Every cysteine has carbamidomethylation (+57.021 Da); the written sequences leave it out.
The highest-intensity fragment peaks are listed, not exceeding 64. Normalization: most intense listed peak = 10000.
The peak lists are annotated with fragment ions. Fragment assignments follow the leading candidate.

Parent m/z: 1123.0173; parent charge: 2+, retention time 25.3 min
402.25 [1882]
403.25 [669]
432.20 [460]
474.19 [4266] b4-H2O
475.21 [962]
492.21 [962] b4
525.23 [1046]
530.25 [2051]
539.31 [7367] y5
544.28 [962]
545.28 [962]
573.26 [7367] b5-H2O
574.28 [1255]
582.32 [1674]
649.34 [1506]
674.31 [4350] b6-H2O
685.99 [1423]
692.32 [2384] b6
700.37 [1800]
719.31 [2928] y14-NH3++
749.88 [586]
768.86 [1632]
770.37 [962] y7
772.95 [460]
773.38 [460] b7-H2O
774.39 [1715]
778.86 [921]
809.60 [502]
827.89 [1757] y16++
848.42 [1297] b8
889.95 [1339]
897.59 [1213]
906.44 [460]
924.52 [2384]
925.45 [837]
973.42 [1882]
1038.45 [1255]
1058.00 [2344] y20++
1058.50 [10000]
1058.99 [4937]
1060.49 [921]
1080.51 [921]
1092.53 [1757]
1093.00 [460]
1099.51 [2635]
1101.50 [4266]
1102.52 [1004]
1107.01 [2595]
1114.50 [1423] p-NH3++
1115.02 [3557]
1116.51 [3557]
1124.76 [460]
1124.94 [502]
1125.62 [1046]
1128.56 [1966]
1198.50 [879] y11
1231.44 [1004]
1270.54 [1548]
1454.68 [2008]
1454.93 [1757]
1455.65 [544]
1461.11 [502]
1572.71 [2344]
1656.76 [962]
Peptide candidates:
#1 [+43.0058]-SPYTVTVGQACNPGACHAVGR (0.40)
Precursor neutral mass: 2244.020 Da

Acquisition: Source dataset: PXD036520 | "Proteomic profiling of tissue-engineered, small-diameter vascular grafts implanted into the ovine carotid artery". The sample was sourced from Ovis aries. Enzyme used for proteolysis: trypsin. The instrument in this experiment was timsTOF Pro.